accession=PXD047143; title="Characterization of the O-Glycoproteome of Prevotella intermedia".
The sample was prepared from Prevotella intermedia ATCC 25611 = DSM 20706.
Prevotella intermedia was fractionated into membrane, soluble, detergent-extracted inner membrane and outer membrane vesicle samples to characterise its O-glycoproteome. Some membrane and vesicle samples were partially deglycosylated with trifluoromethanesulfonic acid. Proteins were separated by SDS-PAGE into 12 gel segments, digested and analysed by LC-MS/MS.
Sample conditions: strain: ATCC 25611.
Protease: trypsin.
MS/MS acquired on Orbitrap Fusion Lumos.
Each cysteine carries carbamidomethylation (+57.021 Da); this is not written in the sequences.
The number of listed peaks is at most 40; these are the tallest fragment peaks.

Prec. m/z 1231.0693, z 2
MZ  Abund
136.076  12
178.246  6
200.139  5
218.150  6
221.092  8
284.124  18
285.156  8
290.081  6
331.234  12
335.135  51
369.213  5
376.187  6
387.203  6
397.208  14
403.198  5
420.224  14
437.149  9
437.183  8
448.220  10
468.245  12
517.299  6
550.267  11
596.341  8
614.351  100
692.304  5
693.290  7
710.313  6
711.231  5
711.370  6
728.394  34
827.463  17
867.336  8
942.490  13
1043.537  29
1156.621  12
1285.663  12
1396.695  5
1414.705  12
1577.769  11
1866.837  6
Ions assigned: none made
First choice: no confident match
Precursor neutral mass: 2460.124 Da